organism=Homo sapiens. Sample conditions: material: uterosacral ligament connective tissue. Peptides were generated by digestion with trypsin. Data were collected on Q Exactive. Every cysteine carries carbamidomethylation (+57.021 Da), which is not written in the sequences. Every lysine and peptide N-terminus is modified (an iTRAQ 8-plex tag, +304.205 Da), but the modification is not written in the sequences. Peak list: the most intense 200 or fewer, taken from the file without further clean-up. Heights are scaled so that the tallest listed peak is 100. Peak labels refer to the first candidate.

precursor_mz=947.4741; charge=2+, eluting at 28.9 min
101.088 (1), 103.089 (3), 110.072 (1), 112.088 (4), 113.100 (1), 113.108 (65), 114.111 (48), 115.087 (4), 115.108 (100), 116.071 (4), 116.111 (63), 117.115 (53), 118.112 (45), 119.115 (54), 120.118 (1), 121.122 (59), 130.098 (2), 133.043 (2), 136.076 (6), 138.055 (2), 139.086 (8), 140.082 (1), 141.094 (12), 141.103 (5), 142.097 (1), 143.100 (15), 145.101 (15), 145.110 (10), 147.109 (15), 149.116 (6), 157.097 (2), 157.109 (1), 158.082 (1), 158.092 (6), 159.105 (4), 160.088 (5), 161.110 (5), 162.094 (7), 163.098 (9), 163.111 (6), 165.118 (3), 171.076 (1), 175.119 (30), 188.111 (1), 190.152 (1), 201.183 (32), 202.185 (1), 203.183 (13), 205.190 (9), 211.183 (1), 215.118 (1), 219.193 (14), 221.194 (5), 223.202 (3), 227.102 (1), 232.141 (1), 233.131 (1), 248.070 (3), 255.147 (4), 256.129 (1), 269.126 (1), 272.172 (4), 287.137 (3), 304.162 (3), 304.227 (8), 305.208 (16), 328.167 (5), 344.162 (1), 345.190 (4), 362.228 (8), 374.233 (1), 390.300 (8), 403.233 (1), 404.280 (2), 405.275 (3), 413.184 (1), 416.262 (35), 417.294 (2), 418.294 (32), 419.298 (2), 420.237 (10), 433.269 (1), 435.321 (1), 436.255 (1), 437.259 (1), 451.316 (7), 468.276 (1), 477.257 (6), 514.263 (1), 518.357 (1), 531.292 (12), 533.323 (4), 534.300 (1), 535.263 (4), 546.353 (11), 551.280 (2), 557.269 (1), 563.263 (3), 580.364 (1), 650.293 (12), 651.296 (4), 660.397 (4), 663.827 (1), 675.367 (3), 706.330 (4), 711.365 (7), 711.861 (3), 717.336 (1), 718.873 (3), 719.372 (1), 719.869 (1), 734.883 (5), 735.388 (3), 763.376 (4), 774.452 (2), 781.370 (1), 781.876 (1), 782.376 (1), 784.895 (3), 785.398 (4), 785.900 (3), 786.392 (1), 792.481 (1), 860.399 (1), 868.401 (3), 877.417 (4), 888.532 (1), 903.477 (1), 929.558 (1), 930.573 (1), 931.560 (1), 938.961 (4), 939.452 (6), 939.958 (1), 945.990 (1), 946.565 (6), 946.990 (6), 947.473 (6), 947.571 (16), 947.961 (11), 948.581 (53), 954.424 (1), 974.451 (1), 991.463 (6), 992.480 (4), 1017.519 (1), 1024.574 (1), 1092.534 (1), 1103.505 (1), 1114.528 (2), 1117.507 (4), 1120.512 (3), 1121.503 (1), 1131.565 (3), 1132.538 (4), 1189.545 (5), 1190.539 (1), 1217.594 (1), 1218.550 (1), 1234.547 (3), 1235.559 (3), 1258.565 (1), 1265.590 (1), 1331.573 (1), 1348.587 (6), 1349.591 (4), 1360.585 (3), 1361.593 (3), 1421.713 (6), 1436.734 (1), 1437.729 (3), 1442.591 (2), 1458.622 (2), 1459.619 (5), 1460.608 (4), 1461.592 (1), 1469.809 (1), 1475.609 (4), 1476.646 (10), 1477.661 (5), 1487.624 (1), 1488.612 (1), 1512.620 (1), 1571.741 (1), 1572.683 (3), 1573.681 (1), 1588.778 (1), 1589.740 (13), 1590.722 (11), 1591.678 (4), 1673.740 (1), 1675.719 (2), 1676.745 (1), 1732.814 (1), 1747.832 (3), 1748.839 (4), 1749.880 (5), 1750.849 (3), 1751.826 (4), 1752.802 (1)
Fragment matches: y1 +R = 175.119, y2 +E = 304.162, y3 +V = 403.233, y4 +C = 563.263, y5 +S = 650.293, y6 +I = 763.376, y7 +N = 877.417, y8 +N = 991.463, y9 +E = 1120.512, y10 +N = 1234.547, y11 +N = 1348.587, y12 +Q = 1476.646, b1 +L = 418.294, b2 +Q = 546.353, b3 +N = 660.397, b4 +N = 774.452, b5 +E = 903.477, b6 +N = 1017.519, b7 +N = 1131.565, y1-H2O = 157.109, y1-NH3 = 158.092, y2-NH3 = 287.137, y7-NH3 = 860.399, y11-NH3 = 1331.573, y12-H2O = 1458.622, y12-NH3 = 1459.619, b7-NH3 = 1114.528, a1 = 390.300, a2 = 518.357, parent-NH3^2 = 938.961, parent^2 = 947.473, imm R-NH3 = 112.088, imm C(cam) = 133.043, reporter ion = 113.108, reporter ion = 114.111, reporter ion = 115.108, reporter ion = 116.111, reporter ion = 117.115, reporter ion = 118.112, reporter ion = 119.115, reporter ion = 120.118, reporter ion = 121.122, b1+i = 419.298, y5+i = 651.296, y10+i = 1235.559, y11+i = 1349.591, y12+i = 1477.661
Rank 1: LQNNENNISCVER - 99%
Precursor mass error: +1.0 ppm
Order taken from the database: none